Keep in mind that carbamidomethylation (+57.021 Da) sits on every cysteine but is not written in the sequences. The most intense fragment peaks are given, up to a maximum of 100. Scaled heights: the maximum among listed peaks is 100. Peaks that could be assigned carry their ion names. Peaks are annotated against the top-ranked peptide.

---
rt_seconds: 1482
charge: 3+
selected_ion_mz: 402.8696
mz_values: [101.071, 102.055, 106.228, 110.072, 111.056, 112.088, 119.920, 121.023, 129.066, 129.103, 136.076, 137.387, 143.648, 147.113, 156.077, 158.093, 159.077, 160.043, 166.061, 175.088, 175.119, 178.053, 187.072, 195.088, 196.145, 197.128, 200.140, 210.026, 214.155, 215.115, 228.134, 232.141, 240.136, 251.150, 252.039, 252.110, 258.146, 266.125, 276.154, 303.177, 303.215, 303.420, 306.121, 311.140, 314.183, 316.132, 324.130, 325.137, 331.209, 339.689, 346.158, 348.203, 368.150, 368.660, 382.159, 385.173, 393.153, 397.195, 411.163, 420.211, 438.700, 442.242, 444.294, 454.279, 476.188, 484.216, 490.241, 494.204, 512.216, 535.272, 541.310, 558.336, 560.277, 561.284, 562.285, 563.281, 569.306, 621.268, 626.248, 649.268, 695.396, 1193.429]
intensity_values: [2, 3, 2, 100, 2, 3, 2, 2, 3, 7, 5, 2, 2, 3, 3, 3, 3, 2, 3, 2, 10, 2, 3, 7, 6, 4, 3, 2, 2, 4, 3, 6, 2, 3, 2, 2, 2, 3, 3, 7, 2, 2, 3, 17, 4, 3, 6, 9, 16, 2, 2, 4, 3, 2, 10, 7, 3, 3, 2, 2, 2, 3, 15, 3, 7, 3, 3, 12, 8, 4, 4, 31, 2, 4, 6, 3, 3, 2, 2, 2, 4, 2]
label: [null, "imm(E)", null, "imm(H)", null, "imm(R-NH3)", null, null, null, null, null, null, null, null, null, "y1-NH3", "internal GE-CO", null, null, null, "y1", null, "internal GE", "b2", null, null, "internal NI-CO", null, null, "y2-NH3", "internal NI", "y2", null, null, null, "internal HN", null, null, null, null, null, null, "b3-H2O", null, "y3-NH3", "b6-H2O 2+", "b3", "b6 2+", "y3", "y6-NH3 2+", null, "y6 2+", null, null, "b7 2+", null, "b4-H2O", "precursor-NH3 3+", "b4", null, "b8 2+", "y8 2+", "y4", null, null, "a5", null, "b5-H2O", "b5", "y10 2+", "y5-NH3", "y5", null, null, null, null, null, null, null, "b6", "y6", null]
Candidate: HGESTHNIVGR, 0.99
Mods: none | Elemental formula: C49H79N19O17 | Mass error: -2.6 ppm | Backbone bonds with an ion: 10 of 10

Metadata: Proteolytic enzyme: trypsin. Instrument = Q Exactive; fragmentation = HCD.